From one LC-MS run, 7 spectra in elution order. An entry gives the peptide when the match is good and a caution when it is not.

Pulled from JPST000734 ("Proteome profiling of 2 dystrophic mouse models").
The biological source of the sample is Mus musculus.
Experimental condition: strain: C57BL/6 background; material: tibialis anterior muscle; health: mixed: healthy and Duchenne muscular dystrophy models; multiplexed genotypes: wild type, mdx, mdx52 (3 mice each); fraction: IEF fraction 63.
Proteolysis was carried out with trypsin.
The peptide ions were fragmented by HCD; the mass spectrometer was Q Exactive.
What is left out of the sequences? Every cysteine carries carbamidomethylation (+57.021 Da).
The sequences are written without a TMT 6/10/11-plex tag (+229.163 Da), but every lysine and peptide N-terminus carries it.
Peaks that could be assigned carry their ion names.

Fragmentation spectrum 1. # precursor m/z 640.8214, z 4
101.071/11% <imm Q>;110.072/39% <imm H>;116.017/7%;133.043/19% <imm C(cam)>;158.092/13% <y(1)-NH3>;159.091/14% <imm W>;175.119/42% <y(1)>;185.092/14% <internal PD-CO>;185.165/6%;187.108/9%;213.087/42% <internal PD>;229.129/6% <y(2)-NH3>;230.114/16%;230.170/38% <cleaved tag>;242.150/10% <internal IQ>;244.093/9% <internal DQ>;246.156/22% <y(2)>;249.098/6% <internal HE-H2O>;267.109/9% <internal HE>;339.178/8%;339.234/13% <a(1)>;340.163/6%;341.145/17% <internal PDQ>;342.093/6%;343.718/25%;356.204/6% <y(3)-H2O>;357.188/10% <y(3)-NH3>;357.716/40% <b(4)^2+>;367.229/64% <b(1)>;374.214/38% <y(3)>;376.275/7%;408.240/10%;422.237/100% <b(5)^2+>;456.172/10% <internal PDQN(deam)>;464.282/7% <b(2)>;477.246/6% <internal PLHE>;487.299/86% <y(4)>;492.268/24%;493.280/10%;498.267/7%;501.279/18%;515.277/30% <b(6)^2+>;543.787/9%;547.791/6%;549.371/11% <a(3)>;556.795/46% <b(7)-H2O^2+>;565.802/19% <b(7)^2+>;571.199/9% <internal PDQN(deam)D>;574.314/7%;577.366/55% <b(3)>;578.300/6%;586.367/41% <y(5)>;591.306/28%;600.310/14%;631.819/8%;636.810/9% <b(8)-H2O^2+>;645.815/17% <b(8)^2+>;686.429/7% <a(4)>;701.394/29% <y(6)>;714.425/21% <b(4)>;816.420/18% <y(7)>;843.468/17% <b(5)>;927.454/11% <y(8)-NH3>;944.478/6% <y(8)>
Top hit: HPLHEWTCLPDQN(deam)DVIQAR at M+1 0.90
Modified residues: deamidation on N13; Protein: Nebulin (Neb, A0A571BF58); Stretches of unproven order: L9-D11

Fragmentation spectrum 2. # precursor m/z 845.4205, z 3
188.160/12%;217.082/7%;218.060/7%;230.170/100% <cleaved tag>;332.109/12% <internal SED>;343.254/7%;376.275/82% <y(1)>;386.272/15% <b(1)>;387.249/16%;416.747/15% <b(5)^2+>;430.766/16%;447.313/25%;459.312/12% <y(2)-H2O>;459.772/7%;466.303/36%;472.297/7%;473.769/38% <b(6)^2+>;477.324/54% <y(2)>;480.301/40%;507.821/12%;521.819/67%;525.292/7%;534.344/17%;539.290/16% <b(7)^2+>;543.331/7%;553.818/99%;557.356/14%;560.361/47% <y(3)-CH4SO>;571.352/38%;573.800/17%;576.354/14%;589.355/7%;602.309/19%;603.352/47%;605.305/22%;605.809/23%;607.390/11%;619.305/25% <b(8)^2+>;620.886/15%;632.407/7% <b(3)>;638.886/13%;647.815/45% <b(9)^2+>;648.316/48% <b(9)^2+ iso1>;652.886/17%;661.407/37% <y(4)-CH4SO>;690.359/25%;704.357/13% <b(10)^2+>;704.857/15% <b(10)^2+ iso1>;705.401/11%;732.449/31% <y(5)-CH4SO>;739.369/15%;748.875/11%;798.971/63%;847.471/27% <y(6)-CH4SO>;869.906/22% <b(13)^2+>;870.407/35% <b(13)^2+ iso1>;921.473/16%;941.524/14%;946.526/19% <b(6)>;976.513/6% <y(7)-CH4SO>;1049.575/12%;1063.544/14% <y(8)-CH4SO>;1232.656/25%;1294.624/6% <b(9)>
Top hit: RVFAENMCGLSEDATM(ox)TK 0.99
Modified residues: oxidation on M16; Precursor mass error: +0.6 ppm; Protein: Myosin-binding protein C, slow-type (Mybpc1, A0A571BEN1); Stretches of unproven order: V2-F3, A4-E5, S11-D13, A14-M16

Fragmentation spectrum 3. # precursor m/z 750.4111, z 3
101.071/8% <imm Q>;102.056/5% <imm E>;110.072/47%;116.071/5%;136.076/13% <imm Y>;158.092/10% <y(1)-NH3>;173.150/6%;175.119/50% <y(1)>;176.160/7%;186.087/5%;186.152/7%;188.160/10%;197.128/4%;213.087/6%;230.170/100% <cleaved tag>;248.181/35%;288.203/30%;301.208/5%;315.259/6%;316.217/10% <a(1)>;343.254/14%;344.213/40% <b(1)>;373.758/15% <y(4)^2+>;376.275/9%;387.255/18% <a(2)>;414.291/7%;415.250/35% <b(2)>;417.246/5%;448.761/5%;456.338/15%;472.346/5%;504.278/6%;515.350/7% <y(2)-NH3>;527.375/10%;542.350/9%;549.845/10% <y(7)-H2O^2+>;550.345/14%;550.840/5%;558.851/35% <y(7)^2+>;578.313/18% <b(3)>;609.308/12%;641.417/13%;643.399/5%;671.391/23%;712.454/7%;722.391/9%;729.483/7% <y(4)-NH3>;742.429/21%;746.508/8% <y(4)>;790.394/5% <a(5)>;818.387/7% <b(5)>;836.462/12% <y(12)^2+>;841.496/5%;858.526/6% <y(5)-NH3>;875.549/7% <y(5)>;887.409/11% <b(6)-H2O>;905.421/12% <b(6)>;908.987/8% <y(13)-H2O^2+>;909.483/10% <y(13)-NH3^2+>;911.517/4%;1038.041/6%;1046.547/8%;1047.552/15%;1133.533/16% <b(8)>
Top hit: NAYE(-h2o)ESLDQLETLKR 0.40; NAYEE(-h2o)SLDQLETLKR 0.40; NAYEES(-h2o)LDQLETLKR 0.05

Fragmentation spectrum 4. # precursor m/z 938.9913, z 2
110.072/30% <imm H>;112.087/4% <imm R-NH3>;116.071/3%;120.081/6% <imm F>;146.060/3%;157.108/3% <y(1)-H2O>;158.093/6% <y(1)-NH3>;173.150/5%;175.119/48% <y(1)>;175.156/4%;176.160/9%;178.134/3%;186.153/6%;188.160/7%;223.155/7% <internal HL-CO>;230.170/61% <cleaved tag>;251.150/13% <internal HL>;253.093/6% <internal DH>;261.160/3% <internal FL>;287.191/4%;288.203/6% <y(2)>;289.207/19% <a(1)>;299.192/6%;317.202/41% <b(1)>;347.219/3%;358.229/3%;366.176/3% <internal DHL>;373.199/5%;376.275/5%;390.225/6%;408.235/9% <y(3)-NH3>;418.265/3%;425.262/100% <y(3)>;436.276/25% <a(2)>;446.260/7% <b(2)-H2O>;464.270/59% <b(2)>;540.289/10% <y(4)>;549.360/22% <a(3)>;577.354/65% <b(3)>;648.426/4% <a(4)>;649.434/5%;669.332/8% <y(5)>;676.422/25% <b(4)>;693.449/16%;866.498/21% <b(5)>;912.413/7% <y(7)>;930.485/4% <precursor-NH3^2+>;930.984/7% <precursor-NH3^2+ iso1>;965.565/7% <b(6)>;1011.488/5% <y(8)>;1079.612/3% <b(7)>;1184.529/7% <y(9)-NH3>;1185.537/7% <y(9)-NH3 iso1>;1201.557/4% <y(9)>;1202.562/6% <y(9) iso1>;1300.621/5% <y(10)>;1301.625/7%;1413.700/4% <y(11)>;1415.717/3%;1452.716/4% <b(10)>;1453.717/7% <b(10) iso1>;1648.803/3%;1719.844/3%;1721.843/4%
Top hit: SFLVW(kyn)VNEEDHLR 0.90
Modified residues: oxidation to kynurenine on W5; Precursor mass error: -0.1 ppm; Protein: Creatine kinase M-type (Ckm, P07310); Stretches of unproven order: none

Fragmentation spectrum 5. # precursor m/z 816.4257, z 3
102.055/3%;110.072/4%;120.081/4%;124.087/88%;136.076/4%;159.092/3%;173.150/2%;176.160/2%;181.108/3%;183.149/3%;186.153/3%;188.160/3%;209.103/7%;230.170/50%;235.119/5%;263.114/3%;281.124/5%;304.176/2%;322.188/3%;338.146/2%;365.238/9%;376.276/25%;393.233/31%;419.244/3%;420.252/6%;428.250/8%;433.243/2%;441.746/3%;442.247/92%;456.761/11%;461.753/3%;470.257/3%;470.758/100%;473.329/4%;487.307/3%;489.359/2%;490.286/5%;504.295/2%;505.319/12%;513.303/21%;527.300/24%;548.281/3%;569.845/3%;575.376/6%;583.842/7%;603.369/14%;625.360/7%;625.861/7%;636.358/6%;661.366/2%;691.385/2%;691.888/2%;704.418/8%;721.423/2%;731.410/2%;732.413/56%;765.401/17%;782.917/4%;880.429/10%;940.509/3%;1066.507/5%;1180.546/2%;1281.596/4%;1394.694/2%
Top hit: unassigned

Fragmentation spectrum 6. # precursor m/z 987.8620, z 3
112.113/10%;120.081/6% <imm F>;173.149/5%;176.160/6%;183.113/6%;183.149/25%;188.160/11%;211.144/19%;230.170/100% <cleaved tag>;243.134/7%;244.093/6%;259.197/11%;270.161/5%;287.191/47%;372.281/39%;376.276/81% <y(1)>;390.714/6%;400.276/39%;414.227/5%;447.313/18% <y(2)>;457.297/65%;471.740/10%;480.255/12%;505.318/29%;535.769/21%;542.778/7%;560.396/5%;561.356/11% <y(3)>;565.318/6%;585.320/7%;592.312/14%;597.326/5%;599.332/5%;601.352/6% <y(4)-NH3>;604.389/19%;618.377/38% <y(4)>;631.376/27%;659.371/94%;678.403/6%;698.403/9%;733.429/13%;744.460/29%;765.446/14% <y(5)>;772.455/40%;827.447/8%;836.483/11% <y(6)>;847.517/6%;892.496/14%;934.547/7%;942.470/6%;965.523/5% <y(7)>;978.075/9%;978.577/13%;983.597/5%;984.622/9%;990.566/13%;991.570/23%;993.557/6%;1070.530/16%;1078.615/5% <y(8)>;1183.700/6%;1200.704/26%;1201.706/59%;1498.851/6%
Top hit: MQGTLEDQIIQAN(deam)PLLEAFGNAK at M+1 0.45; MQGTLEDQIIQ(deam)ANPLLEAFGNAK at M+1 0.15; MQGTLEDQ(deam)IIQANPLLEAFGNAK at M+1 0.10; MQ(deam)GTLEDQIIQANPLLEAFGNAK at M+1 0.10
Protein: Myosin, heavy polypeptide 13, skeletal muscle (Myh13, B1AR69)

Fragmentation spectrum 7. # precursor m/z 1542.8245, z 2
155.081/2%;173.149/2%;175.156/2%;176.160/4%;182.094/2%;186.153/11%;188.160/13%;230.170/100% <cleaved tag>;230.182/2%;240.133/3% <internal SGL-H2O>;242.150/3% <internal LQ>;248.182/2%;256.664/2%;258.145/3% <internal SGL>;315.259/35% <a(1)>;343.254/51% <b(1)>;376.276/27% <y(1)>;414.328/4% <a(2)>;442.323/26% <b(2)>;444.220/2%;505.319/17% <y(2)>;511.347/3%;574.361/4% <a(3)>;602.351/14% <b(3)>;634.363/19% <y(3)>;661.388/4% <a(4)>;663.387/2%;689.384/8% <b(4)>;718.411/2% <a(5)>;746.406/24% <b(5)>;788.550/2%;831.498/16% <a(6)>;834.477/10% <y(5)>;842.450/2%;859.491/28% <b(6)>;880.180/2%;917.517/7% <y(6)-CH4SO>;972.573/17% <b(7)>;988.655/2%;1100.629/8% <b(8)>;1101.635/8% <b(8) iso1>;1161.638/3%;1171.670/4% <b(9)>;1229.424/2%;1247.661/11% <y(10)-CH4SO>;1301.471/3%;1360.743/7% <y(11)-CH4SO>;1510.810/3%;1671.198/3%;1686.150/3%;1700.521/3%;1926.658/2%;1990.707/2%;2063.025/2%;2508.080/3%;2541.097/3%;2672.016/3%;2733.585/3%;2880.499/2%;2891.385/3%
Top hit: IVCSGLLQASSSNLISGSVM(ox)SIEEK at M+1 0.99
Modified residues: oxidation on M20; Protein: Prenylcysteine oxidase 1 (Pcyox1, Q9CQF9); Stretches of unproven order: S10-M20, S21-I22